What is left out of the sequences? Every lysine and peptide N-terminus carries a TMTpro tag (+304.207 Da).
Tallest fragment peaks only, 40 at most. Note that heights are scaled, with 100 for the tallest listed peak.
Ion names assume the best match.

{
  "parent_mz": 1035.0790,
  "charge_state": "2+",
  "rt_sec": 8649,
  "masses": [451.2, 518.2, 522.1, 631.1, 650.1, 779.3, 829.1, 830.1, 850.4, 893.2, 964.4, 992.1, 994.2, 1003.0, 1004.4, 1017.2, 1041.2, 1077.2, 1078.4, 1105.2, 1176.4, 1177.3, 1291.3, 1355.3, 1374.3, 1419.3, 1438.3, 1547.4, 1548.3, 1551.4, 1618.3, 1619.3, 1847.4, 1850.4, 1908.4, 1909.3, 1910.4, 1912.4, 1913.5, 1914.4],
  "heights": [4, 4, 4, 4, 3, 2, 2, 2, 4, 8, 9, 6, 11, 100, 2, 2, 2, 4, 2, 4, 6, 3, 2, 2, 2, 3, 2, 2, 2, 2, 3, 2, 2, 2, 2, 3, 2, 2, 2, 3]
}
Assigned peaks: y1 +K at 451.2, y2 +A at 522.1, y3 +Q at 650.1, y5 +AE at 850.4, y6 +N at 964.4, y8 +VI at 1176.4, y9 +D at 1291.3, b3 +GGV at 518.2, b4 +I at 631.1, b6 +M(+15.99)D at 893.2, b7 +V at 992.1, b8 +I at 1105.2, b11 +NAE at 1419.3, b12 +Q at 1547.4, y8 isotope at 1177.3, b12 isotope at 1548.3
Possible peptides:
* GGVIM(+15.99)DVINAEQAK (99%)
Modified residues: oxidation on M5 | Chemical formula: C77[13C]14H155N19[15N]4O28S | Intensity explained: 30% | Cleavages seen: 10 of 13 | Precursor neutral mass: 2068.143 Da | Residues whose order the peaks leave open: G1-V3, A10-E11

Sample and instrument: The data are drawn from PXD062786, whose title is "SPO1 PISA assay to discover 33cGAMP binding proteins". The origin of the sample is Bacillus phage SPO1. Infected lysate plus ligand (200 µM) heated 48–58 °C; soluble fraction reduced, alkylated, precipitated, trypsin/LysC digested, TMTpro 16-plex labelled, pooled, high-pH fractionated (6); Orbitrap Eclipse with FAIMS, 180-min nanoLC, SPS-MS3 quantification. Experimental condition: material: phage-infected cell lysate; extract: soluble protein after heat treatment (PISA); multiplexed conditions: buffer control, 3′3′-cGAMP 200 µM, 3′3′-cGG 200 µM; heat gradient 48–58 °C. enzyme=trypsin. Instrument = Orbitrap Eclipse; fragmentation = CID. Fragment tolerance: 0.5 m/z.